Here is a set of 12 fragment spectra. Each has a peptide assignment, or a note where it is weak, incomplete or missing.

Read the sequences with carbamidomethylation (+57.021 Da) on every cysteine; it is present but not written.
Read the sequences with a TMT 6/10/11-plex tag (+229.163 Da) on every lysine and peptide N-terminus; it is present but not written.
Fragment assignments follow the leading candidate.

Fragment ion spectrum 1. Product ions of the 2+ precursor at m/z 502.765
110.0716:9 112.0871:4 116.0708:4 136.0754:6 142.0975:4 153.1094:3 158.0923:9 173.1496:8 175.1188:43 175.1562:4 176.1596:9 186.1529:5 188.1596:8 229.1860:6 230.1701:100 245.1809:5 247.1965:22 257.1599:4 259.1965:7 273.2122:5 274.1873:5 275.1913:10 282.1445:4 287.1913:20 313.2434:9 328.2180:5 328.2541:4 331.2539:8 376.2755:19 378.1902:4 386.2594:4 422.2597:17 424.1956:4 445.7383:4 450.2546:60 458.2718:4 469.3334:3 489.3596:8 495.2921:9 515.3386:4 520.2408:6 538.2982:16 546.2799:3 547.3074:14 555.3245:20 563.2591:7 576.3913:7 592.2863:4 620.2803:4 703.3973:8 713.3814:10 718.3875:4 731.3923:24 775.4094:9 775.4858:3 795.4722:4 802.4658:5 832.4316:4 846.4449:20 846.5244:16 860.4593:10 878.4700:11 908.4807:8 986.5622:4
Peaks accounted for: no ion series assigned
Top hit: none found

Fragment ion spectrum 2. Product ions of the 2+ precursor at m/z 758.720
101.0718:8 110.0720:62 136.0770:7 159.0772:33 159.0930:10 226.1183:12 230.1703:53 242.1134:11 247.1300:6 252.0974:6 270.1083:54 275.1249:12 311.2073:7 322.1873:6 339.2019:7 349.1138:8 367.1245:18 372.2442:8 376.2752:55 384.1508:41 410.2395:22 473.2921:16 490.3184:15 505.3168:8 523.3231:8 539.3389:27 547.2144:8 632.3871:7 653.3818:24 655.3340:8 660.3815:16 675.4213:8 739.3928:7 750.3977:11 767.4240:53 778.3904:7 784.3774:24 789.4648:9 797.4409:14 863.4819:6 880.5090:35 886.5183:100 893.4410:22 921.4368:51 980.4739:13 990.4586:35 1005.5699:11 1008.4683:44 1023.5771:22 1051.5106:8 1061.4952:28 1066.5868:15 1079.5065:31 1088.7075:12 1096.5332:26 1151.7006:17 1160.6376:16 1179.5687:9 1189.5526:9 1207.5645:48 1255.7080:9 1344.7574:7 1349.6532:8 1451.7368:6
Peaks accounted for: no ion series assigned
Top hit: none found

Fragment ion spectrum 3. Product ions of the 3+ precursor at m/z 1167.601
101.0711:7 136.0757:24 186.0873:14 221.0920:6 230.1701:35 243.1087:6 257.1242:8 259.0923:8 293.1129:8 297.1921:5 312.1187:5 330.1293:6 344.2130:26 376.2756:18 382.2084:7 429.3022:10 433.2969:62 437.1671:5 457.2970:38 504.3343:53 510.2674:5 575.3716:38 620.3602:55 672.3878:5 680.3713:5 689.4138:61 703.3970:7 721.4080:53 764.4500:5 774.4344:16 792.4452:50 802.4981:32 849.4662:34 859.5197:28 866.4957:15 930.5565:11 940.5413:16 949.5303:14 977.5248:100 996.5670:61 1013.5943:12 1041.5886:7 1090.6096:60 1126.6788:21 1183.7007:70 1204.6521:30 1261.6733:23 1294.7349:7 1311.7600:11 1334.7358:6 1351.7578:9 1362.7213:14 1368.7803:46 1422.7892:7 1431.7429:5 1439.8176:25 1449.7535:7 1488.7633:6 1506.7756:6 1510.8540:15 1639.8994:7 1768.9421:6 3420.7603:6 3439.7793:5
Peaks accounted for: no ion series assigned
Top hit: no reliable match

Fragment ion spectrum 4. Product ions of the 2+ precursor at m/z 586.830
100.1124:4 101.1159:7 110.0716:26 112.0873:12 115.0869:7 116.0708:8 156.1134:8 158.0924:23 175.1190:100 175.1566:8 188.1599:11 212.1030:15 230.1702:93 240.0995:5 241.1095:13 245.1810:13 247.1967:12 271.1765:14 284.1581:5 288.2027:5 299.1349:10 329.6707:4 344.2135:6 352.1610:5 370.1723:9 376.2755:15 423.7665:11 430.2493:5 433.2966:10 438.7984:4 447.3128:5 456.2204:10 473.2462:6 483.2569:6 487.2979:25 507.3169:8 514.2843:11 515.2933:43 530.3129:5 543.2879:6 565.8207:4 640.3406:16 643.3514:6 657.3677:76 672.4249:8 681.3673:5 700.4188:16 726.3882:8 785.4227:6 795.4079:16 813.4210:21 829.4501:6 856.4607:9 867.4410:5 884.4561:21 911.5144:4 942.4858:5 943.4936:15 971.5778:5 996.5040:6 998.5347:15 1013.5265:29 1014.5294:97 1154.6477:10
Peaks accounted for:
175.1190 y1 +R
473.2462 y4 +PNS
643.3514 y6 +GL
829.4501 y8 +SV
344.2135 b1 +N
530.3129 b3 +SV
700.4188 b5 +GL
911.5144 b7 +PN
158.0924 y1-NH3
456.2204 y4-NH3
672.4249 a5
112.0873 immonium R-NH3
230.1702 cleaved tag
Top hit: NSVGLPNSR
Reliability: possible

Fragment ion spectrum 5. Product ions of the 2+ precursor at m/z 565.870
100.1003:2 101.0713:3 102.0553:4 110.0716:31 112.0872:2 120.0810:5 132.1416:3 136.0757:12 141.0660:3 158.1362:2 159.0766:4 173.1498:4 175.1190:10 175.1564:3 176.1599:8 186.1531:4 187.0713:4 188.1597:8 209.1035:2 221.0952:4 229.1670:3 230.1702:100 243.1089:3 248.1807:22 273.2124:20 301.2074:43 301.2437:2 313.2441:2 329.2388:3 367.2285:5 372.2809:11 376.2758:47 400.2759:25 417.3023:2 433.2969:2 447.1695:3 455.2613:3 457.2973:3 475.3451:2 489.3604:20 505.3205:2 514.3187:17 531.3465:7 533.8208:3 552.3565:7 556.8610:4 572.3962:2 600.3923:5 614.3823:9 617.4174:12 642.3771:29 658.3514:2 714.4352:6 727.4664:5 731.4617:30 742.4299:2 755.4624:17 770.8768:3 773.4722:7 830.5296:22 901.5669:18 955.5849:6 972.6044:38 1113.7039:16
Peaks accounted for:
376.2758 y1 +K
489.3604 y2 +I
617.4174 y3 +Q
731.4617 y5 +GG
830.5296 y6 +V
301.2074 b1 +A
400.2759 b2 +V
457.2973 b3 +G
514.3187 b4 +G
642.3771 b5 +Q
755.4624 b6 +I
600.3923 y3-NH3
714.4352 y5-NH3
273.2124 a1
372.2809 a2
614.3823 a5
727.4664 a6
556.8610 p-H2O++
243.1089 int GGQ
101.0713 immonium Q
230.1702 cleaved tag
Top hit: AVGGQIK
Reliability: possible

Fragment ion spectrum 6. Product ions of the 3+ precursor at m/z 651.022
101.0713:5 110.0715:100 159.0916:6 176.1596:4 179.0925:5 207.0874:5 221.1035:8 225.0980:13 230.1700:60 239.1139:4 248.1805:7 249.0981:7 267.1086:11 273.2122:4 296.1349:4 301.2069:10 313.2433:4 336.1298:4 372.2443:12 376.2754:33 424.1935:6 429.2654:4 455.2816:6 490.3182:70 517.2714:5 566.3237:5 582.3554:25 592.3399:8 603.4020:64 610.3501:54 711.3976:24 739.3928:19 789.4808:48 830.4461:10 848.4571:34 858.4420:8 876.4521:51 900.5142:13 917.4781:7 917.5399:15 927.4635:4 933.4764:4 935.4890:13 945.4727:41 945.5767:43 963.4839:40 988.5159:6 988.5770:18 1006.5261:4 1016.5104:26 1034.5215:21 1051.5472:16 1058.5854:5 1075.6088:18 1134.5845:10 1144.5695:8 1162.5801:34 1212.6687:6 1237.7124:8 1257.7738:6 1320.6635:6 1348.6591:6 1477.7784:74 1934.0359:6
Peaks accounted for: no ion series assigned
Top hit: not identified

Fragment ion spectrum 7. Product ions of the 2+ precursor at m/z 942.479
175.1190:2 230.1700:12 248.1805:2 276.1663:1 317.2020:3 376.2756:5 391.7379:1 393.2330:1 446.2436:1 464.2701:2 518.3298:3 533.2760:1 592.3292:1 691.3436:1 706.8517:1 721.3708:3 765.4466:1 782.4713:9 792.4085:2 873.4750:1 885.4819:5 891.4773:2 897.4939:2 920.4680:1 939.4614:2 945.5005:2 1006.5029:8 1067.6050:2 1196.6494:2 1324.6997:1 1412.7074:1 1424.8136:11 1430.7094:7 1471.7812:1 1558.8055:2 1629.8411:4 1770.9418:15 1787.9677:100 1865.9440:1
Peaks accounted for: no ion series assigned
Top hit: none found

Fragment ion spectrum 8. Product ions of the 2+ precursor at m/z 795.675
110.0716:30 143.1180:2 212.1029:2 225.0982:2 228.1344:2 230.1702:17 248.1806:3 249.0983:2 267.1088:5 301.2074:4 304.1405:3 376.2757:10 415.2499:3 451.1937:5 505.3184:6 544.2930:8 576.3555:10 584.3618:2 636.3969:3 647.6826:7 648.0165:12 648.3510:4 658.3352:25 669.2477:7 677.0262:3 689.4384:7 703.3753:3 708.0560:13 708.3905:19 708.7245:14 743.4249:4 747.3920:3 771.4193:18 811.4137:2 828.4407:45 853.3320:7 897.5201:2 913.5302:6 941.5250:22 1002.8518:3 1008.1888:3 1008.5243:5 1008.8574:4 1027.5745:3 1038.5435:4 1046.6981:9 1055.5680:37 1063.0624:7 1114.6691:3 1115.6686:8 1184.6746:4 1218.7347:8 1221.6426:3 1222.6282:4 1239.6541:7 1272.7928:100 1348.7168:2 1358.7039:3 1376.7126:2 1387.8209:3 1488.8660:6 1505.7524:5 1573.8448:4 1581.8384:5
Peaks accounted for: no ion series assigned
Top hit: no peptide assigned

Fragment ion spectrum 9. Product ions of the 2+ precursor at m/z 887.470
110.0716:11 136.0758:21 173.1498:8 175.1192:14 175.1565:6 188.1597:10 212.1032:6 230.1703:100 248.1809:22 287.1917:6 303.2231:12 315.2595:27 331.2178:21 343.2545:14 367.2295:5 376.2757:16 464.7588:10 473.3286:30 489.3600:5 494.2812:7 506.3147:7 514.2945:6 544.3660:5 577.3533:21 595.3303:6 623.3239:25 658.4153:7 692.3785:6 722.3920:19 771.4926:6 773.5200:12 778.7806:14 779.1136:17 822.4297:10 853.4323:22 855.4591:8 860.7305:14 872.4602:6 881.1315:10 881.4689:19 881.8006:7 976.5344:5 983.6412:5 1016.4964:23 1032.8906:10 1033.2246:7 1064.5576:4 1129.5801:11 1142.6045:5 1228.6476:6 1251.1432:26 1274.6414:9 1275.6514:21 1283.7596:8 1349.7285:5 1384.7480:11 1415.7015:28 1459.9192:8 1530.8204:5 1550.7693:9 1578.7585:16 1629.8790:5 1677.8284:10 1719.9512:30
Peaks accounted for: no ion series assigned
Top hit: unknown

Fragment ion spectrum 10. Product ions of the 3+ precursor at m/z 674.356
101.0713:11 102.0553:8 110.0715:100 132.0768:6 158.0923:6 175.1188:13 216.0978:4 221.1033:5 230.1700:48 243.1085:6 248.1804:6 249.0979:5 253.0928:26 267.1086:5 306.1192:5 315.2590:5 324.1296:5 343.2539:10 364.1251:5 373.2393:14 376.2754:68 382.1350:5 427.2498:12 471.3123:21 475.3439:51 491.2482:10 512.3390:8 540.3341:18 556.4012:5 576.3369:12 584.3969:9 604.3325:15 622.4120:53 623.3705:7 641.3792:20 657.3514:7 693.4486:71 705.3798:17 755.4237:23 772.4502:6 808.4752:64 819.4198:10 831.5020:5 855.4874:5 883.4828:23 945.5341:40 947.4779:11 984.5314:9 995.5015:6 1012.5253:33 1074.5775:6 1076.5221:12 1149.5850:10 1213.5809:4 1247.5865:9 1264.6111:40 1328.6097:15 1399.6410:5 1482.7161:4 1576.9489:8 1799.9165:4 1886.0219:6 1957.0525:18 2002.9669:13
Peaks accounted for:
376.2754 y1 +K
475.3439 y2 +V
622.4120 y3 +F
693.4486 y4 +A
808.4752 y5 +D
1213.5809 b8
1328.6097 b9 +D
1399.6410 b10 +A
1149.5850 b8-CH4SO
1264.6111 b9-CH4SO
1482.7161 b11-CH4SO
101.0713 immonium Q
102.0553 immonium E
110.0715 immonium H
230.1700 cleaved tag
Top hit: M[Oxidation]HITNQENDAFVK
Reliability: possible

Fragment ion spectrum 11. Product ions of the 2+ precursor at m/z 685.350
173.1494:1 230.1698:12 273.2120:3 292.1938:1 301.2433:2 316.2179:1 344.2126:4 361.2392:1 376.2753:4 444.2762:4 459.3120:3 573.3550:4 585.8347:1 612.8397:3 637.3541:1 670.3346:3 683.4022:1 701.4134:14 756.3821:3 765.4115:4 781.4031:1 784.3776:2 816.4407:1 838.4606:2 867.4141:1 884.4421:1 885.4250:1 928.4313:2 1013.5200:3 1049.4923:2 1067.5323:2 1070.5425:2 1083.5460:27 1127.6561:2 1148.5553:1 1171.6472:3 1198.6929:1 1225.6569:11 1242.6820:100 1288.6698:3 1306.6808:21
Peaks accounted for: no ion series assigned
Top hit: not identified

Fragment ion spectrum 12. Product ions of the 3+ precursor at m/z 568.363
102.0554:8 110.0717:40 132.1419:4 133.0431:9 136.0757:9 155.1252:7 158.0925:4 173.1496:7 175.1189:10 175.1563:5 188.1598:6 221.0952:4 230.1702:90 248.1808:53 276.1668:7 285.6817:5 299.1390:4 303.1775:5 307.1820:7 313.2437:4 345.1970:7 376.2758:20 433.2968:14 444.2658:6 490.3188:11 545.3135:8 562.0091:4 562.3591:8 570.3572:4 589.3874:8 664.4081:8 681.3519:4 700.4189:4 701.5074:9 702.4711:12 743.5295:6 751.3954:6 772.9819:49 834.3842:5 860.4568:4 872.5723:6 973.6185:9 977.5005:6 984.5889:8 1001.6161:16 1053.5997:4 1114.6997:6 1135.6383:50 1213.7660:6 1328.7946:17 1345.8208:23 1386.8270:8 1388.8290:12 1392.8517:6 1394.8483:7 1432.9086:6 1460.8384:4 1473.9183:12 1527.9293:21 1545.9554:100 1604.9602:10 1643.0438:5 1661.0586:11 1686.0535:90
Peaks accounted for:
376.2758 y1 +K
490.3188 y2 +N
589.3874 y3 +V
702.4711 y4 +L
743.5295 b2 +KR
872.5723 b3 +E
1001.6161 b4 +E
1114.6997 b5 +L
1213.7660 b6 +V
664.4081 b7++ +N
984.5889 b4-NH3
973.6185 a4
562.3591 p-H2O+++
102.0554 immonium E
230.1702 cleaved tag
Top hit: KREELVNK
Reliability: probable
Chemical formula: C67[13C]12H138N17[15N]3O20

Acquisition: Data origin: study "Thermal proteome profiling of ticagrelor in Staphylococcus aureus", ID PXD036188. This one is from Staphylococcus aureus. Proteins were proteolysed with trypsin. The peptides were measured on Q Exactive.